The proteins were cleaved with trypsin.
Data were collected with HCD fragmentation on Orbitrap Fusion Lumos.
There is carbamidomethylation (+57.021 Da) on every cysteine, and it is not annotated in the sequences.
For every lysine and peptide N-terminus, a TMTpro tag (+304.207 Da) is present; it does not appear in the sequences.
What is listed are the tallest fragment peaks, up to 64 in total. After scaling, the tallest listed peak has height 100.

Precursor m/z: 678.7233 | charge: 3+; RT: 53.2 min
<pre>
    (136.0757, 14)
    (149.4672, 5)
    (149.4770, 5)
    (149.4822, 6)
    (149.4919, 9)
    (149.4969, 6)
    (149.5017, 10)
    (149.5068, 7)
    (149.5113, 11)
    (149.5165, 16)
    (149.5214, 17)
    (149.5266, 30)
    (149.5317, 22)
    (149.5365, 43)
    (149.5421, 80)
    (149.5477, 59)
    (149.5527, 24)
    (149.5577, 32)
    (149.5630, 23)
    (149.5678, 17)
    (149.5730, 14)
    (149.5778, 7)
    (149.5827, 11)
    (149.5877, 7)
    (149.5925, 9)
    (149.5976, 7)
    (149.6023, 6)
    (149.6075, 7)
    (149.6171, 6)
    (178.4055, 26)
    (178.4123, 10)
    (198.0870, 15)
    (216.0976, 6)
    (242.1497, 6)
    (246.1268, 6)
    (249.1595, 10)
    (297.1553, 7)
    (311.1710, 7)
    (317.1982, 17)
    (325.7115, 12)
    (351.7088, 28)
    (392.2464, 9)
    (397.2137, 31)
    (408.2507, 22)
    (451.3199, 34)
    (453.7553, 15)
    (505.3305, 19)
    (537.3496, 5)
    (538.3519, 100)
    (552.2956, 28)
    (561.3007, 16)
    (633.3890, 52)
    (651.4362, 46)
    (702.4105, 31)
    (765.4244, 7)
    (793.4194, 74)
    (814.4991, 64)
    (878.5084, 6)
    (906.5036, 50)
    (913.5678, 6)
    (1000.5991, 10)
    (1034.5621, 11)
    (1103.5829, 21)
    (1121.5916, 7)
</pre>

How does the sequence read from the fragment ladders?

With a charge of 3+, the precursor at m/z 678.7233 amounts to 2033.148 Da as a neutral molecule.

y series, C-terminal residue first, counted from water plus a proton (19.018):
y1 451.3199: +432.3021 = K(+304.21)
y2 538.3519: +87.0320 = S
y3 651.4362: +113.0843 = L/I
y4 814.4991: +163.0629 = Y
y5 913.5678: +99.0687 = V
y6 1000.5991: +87.0313 = S
The gap from the last y ion to the whole peptide (MH+) is 1033.56, which corresponds to an unread stretch

b-ion series, N-terminus onward, starting at 1.007 (a proton):
b1 392.2464: +391.2391 = S with the terminal +304.21
b2 505.3305: +113.0841 = L/I
b3 633.3890: +128.0585 = Q
b4 793.4194: +160.0304 = C(+57.02)
b5 906.5036: +113.0842 = L/I
b6 1034.5621: +128.0585 = Q
b7 1121.5916: +87.0295 = S

Spectrum assigned to SIQCIQSVYISK (calc. 2033.148 Da). These steps cannot tell L from I.

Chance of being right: 99%
Fragment matches: 451.3199 (y1), 538.3519 (y2), 651.4362 (y3), 814.4991 (y4), 913.5678 (y5), 1000.5991 (y6), 765.4244 (y10++), 392.2464 (b1), 505.3305 (b2), 633.3890 (b3), 793.4194 (b4), 906.5036 (b5), 1034.5621 (b6), 1121.5916 (b7), 1103.5829 (b7-H2O), 878.5084 (a5), 136.0757 (imm. Y)